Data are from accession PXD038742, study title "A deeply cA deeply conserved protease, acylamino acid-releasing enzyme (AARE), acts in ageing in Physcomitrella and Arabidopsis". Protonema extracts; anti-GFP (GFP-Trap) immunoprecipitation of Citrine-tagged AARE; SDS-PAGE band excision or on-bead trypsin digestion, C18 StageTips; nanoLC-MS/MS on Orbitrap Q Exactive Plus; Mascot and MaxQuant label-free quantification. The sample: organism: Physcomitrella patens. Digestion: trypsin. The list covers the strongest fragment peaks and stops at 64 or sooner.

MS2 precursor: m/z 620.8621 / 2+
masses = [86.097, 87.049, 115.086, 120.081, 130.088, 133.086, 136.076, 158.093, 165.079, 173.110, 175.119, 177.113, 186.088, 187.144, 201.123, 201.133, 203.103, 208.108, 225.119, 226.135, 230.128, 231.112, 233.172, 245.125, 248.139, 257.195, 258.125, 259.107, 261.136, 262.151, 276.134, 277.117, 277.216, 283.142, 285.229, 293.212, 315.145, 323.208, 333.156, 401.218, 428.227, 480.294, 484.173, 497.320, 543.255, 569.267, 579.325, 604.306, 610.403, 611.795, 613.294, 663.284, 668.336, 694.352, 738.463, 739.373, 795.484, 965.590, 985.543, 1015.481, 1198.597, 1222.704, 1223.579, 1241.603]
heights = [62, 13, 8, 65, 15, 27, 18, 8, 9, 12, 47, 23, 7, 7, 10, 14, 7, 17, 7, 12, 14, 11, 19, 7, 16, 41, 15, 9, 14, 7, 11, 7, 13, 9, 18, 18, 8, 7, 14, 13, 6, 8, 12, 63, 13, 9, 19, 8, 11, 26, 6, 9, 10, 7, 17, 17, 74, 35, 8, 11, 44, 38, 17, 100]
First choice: QFGIGGALPPKR
Confidence in the match: 0.60
Competing matches: QFGIGGAIPPKR (confidence 0.40)
Leucine and isoleucine cannot be told apart here.
Fragment assignments, assuming the first: 86.10 imm(L/I), 120.08 imm(F), 158.09 y1-NH3, 175.12 y1, 186.09 int. GGA, 248.14 a2, 258.13 b2-H2O, 259.11 b2-NH3, 276.13 b2, 315.15 b3-H2O, 323.21 int. PPK, 333.16 b3, 428.23 b4-H2O, 480.29 y4-NH3, 497.32 y4, 543.26 b6-NH3, 610.40 y5, 738.46 y7, 795.48 y8, 965.59 y10